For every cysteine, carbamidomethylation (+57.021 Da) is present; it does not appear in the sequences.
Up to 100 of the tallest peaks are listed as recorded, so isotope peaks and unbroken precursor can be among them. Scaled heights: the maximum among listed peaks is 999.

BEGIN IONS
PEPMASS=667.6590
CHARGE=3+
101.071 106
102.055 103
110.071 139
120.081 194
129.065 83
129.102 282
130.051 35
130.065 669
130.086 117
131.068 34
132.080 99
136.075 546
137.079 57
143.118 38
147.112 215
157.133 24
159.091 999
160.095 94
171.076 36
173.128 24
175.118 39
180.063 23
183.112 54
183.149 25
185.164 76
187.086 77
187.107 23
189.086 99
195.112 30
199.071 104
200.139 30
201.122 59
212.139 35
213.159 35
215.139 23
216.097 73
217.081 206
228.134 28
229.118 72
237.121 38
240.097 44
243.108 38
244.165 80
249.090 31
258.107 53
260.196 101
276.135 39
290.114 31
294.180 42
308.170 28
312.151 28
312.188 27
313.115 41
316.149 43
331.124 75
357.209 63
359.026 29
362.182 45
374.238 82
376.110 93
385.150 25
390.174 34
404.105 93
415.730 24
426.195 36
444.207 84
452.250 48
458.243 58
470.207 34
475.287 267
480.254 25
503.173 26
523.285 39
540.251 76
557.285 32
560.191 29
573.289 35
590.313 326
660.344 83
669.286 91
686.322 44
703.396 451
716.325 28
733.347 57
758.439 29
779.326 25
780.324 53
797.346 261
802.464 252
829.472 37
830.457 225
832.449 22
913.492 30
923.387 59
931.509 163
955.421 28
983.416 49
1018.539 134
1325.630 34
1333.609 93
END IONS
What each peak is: immonium W (159.091) | immonium Y (136.075) | y6 (703.396) | y5 (590.313) | y1-H2O (129.102) | y4 (475.287) | b6 (797.346) | y7 (802.464) | y1 (147.112) | int SE (217.081) | y8 (931.509) | y9 (1018.539) | y1-NH3 (130.086) | immonium Q (101.071) | int SE-H2O (199.071) | immonium E (102.055) | y2 (260.196) | int SE-CO (189.086) | immonium W iso1 (160.095) | b5 (669.286) | int IDTN (444.207) | y3 (374.238) | int VI-CO (185.164) | b4 (540.251) | int DTN (331.124) | int TN (216.097) | int EV (229.118) | y3-NH3 (357.209) | int EV-CO (201.122) | immonium Y iso1 (137.079) | b6-CH4SO (733.347) | int EQ (258.107) | b6-NH3 (780.324) | b7 (983.416) | int EQ-H2O (240.097) | int SEV (316.149) | int DTN-H2O (313.115) | b2 (276.135) | b2-CH4SO (212.139) | y5-NH3 (573.289) | int VI (213.159) | b6-H2O^2 (390.174) | int M[+15.9949]T (249.090) | int NL-CO (200.139) | y8-H2O (913.492) | int NL (228.134)
Peptide candidates: {"KM[+15.9949]TYEQWSEVIDTNLK": "99%"}
PTMs: oxidation on M2
Precursor mass error: -0.5 ppm
Bond coverage: 13 of 15
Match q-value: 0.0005
Neutral mass: 1999.955 Da
Stretches of unproven order: K1-M2, T3-Y4

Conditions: Digest: trypsin. Spectra from Q Exactive. Fragment peaks have been charge-reduced to 1+ wherever their charge could be determined.